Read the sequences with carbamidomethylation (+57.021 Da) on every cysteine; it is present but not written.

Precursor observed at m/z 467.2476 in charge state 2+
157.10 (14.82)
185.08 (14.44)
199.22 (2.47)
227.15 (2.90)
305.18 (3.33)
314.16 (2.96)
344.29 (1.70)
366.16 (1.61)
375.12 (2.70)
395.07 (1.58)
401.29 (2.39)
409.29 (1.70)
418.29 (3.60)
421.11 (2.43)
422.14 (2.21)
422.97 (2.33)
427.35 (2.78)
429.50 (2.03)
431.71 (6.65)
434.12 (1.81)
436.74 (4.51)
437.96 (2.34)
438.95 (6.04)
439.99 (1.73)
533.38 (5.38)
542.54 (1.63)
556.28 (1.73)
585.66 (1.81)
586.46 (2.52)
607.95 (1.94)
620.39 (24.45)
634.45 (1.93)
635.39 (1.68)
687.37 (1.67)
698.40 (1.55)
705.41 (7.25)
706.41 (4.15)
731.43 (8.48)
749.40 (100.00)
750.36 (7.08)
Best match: AIESDLGTK
Conf.: 0.99
Other candidates: none in contention
Mods: none
Chemical formula: C39H68N10O16
Share of listed intensity explained: 72%
Bonds covered: 6 of 8
From protein: Glycerol kinase (glpK, Q600T4)
Location: 403-411
Precursor neutral mass: 932.481 Da
Peak annotations: 305.18 y3; 418.29 y4; 533.38 y5; 620.39 y6; 749.40 y7; 431.71 y8++; 185.08 b2; 314.16 b3; 731.43 y7-H2O; 157.10 a2; 750.36 y7 13C

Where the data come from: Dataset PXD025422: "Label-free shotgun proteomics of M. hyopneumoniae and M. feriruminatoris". The study's record names Mesomycoplasma hyopneumoniae 232 and Mycoplasma feriruminatoris. The sample: strain: 232; material: cells; medium: Hayflick medium without glucose with 0.5% sodium pyruvate; time: 48 h growth. Enzyme used for proteolysis: trypsin. These are CID spectra acquired on LTQ Orbitrap Velos. Low-resolution MS/MS; allow 0.5 m/z on fragment masses.